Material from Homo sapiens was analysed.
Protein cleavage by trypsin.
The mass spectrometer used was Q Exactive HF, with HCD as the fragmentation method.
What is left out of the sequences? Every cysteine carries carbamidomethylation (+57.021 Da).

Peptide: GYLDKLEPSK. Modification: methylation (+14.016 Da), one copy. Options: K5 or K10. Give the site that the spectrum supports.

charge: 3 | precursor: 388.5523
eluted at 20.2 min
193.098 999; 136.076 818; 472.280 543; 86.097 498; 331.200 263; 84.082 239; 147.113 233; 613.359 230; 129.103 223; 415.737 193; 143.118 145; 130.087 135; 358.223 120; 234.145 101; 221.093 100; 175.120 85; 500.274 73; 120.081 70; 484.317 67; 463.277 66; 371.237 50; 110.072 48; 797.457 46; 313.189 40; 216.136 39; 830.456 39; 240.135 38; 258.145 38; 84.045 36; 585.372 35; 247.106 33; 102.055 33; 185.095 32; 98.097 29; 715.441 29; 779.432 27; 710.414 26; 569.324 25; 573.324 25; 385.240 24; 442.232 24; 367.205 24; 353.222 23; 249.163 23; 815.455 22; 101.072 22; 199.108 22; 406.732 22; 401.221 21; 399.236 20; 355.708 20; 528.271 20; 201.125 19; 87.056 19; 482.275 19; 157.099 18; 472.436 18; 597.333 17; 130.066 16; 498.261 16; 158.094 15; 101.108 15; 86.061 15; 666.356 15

A modification at K5 accounts for y1+ at 147.113, y2+ at 234.145 and y3+ at 331.200, whereas one at K10 does not. The site turns out to be K5: GYLDK[Methyl]LEPSK.

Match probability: 90%
Peak identities:
147.113 → y1+
234.145 → y2+
331.200 → y3+
573.324 → y5+
715.441 → y6+
358.223 → y6++
415.737 → y7++
472.280 → y8++
221.093 → b2+
129.103 → y1-H2O+
130.087 → y1-NH3+
216.136 → y2-H2O+
313.189 → y3-H2O+
157.099 → y3-H2O++
442.232 → y4-H2O+
406.732 → y7-H2O++
463.277 → y8-H2O++
193.098 → a2+
258.145 → int DK[Methyl]
484.317 → int LDK[Methyl]L
500.274 → int DK[Methyl]LE
84.045 → imm E-H2O
84.082 → imm K-NH3
86.097 → imm L/I
101.108 → imm K
102.055 → imm E
136.076 → imm Y